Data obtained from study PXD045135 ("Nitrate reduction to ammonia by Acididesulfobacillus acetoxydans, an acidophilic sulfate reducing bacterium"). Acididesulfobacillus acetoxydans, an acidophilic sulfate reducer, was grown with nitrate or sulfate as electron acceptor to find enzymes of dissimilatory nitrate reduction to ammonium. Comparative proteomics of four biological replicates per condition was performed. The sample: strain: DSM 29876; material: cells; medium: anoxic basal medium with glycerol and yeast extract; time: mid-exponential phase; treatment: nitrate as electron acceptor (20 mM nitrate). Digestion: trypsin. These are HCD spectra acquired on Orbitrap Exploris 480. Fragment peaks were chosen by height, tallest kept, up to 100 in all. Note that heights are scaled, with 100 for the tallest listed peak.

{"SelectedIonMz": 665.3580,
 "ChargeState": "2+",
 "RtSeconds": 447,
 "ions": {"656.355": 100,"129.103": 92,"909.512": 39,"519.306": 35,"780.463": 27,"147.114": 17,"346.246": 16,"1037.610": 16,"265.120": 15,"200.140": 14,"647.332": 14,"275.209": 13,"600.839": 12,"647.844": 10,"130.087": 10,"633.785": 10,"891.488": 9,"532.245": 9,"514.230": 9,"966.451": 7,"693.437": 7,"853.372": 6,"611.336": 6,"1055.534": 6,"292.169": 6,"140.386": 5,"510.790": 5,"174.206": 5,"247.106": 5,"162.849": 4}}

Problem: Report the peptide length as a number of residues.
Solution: 11 residues long.

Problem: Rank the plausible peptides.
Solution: EYKESYAIAKK, 0.99

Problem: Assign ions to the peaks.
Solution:
147.114,y_1
275.209,y_2
346.246,y_3
693.437,y_6
780.463,y_7
909.512,y_8
1037.610,y_9
519.306,y_9²⁺
600.839,y_10²⁺
129.103,y_1-H2O
130.087,y_1-NH3
891.488,y_8-H2O
510.790,y_9-NH3²⁺
532.245,b_4-H2O
853.372,b_7-H2O
966.451,b_8-H2O
265.120,a_2
656.355,precursor-H2O²⁺
200.140,int. AK
292.169,int. YK

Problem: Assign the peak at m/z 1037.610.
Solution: The ion at m/z 1037.610 is y_9, corresponding to the last 9 residues (KESYAIAKK), charge 1+.

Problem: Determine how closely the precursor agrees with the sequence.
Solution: Calc. m/z 665.3561, error +2.9 ppm.

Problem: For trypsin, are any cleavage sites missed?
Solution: The enzyme failed to cut after K3 and K10, giving a count of 2.